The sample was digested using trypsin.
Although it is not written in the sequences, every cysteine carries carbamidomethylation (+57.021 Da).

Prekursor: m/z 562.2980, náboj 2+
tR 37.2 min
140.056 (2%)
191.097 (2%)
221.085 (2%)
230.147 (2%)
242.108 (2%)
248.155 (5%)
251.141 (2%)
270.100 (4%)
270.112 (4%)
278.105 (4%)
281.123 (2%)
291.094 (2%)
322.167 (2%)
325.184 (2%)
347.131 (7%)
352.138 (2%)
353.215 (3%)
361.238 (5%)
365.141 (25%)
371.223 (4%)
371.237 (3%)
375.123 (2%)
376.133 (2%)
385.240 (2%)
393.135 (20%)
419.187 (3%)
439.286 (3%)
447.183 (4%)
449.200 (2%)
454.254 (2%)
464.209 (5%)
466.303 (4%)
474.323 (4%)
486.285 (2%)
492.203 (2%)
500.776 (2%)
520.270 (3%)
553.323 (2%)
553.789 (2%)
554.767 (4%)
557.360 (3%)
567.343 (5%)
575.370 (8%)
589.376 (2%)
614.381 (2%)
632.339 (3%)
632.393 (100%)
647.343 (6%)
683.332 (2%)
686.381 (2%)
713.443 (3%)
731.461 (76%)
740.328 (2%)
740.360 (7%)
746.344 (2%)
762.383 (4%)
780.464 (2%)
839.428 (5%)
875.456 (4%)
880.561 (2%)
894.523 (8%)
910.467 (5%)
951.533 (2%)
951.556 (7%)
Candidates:
1. DGGYVGTLITK (99%)
Modifications: none | Molecular formula: C50H82N12O17 | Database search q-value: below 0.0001 | Measured neutral mass: 1122.581 Da | Residues whose order the peaks leave open: D1-G2, T10-K11
Explained peaks: y2-H2O 230.147, y2 248.155, y3 361.238, a4 365.141, internal-VGTL 371.223, b4-H2O 375.123, internal-GTLI 385.240, b4 393.135, a5 464.209, y4 474.323, b5 492.203, precursor-NH3++ 553.789, y5-H2O 557.360, y5 575.370, y6-H2O 614.381, y6 632.393, y7-H2O 713.443, y7 731.461, y8 894.523, y9 951.556